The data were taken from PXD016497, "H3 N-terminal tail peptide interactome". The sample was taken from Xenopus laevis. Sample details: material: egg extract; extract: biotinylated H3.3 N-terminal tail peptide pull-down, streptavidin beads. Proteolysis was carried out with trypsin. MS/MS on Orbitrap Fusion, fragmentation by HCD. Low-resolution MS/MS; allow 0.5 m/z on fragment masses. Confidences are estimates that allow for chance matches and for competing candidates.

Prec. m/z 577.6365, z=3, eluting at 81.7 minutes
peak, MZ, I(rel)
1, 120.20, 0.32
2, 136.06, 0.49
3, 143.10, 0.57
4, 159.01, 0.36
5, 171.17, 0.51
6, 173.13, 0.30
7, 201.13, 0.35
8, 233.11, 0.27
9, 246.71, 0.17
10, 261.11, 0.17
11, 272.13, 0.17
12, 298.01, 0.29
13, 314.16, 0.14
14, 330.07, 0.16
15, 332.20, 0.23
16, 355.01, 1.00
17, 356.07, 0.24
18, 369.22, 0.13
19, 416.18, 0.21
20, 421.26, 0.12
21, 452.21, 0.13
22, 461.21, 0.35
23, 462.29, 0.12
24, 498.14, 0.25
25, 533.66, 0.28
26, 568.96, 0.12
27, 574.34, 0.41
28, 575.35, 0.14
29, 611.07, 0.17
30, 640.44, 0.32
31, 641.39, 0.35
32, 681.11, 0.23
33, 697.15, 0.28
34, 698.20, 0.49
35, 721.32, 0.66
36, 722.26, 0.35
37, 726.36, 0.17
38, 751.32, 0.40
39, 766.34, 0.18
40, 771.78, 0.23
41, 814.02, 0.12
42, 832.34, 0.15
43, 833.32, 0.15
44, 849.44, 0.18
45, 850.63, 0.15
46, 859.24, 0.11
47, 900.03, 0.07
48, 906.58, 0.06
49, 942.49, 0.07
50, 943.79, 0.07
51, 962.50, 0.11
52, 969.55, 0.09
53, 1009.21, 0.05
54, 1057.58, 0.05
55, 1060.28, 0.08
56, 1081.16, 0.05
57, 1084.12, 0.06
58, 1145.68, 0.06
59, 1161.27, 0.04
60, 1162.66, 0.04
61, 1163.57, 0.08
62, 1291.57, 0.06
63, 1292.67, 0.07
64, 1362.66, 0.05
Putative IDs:
1. GLTPAEAELQFLENAK (99%)
Mods: none | Matched intensity: 39% | Cleavages seen: 12 of 15 | Residues the ladder does not order: G1-L2, N14-K16
What each peak is:
332.20	y3
461.21	y4
574.34	y5
721.32	y6
849.44	y7
962.50	y8
1162.66	y10
1291.57	y11
1362.66	y12
171.17	b2
272.13	b3
369.22	b4
640.44	b7
201.13	y2-NH3
314.16	y3-H2O
832.34	y7-NH3
1145.68	y10-NH3
143.10	a2
120.20	F immonium
462.29	y4 iso1
575.35	y5 iso1
722.26	y6 iso1